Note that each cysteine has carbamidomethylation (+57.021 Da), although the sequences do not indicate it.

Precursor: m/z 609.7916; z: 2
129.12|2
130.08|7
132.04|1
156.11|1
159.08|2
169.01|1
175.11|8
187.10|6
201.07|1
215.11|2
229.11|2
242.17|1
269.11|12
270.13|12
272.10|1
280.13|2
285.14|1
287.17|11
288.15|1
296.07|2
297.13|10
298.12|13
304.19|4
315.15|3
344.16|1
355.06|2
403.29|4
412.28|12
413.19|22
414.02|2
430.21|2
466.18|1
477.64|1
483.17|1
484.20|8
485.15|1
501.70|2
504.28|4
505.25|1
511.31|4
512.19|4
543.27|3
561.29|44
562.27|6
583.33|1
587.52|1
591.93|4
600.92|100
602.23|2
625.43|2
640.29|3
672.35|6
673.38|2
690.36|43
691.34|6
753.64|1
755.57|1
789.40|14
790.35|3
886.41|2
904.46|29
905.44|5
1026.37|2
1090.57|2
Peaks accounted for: y1 +R (175.11) | y2 +E (304.19) | y3 +V (403.29) | y4 +T (504.28) | y5 +G (561.29) | y6 +E (690.36) | y7 +V (789.40) | y8 +D (904.46) | b2 +QW (315.15) | y5-H2O (543.27) | y6-H2O (672.35) | b2-H2O (297.13) | b2-NH3 (298.12) | b3-H2O (412.28) | b3-NH3 (413.19) | b4-H2O (511.31) | b5-H2O (640.29) | a2 or y2-NH3 (287.17) | parent-H2O^2 (600.92) | b3-NH3 13C (414.02) | y4 13C (505.25) | y5 13C (562.27) | y6 13C (691.34) | y7 13C (790.35) | y8 13C (905.44)
Proposed sequence: QWDVEGTVER
Confidence: 99%
PTMs: none | Backbone bonds with an ion: 8 of 9 | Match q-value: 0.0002 | From protein: 50S ribosomal protein L2 (rplB, A0ABU5LVA3) | Position in protein: 71-80 | Residues whose order the peaks leave open: Q1-W2

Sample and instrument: The study's record names Rhizobium sp. Leaf68 and Sphingomonas sp. Leaf257. The proteins underwent trypsin digestion. MS instrument: Orbitrap Fusion | fragmentation: HCD. Fragment tolerance: 0.5 m/z.